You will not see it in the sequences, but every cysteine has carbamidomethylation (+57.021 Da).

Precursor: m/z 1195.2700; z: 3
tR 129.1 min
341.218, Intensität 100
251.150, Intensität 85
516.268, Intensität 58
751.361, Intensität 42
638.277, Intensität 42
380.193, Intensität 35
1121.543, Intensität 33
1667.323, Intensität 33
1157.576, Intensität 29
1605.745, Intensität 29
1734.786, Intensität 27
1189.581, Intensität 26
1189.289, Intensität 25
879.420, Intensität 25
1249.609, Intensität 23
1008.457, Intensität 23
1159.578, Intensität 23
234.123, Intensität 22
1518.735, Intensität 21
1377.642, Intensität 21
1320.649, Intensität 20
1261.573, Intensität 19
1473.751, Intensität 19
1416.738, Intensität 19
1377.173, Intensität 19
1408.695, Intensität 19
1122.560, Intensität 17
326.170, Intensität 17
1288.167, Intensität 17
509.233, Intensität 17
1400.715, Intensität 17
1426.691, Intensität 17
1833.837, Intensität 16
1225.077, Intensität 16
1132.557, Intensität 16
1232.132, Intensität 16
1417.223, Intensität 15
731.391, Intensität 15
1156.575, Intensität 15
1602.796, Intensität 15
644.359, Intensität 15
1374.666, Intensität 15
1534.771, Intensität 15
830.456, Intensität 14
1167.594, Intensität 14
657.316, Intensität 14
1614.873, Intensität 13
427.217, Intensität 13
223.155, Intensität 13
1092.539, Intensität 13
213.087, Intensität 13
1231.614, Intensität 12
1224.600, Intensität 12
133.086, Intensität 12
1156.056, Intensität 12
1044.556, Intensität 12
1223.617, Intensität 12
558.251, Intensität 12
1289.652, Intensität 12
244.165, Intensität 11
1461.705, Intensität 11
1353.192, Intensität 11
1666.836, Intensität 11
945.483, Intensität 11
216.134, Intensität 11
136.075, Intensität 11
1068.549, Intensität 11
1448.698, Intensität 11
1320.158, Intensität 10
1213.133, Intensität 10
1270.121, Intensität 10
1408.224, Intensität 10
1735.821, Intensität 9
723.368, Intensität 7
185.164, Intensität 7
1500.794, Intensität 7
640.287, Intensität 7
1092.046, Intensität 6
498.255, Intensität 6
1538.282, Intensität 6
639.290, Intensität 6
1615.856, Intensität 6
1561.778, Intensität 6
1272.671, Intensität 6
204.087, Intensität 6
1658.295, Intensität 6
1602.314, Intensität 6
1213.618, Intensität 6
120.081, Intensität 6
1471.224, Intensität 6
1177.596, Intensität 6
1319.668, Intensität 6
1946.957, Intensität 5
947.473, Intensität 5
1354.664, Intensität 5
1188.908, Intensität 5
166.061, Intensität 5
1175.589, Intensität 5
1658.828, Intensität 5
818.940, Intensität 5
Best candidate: LHEEEIQELQAQIQEQHVQIDVDVSKPDLTA selected as M+1, strong
Modified residues: none
Chemical formula: C154H248N42O56
From protein: Vimentin (VIM, P08670)
Protein positions: 237-267
Organism: Homo sapiens
Observed mass: 3582.788 Da (M+1 peak)
Peak annotations: 516.27 = y5, 644.36 = y6, 731.39 = y7, 830.46 = y8, 945.48 = y9, 1044.56 = y10, 1159.58 = y11, 1272.67 = y12, 1400.72 = y13, 818.94 = y15++, 947.47 = y17++, 1167.59 = y21++, 1231.61 = y22++, 1288.17 = y23++, 1416.74 = y25++, 1602.31 = y28++, 1666.84 = y29++, 251.15 = b2, 380.19 = b3, 509.23 = b4, 638.28 = b5, 751.36 = b6, 879.42 = b7, 1008.46 = b8, 1121.54 = b9, 1249.61 = b10, 1320.65 = b11, 1448.70 = b12, 1561.78 = b13, 1946.96 = b16, 1092.05 = b18++, 1156.06 = b19++, 1270.12 = b21++, 1319.67 = b22++, 1377.17 = b23++, 1426.69 = b24++, 498.26 = y5-H2O, 1408.22 = y25-NH3++, 1658.30 = y29-NH3++, 1461.71 = b25-NH3++, 223.16 = a2, 723.37 = a6, 213.09 = internal PD, 216.13 = internal SK, 326.17 = internal PDL, 341.22 = internal VQI, 427.22 = internal PDLT, 1092.54 = b18++ iso1, 1667.32 = y29++ iso1

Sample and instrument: The material is from Homo sapiens. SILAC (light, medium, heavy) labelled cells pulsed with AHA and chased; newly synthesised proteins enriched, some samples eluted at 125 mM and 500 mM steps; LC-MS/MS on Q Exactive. Conditions of this sample: material: cells. The peptide ions were fragmented by HCD.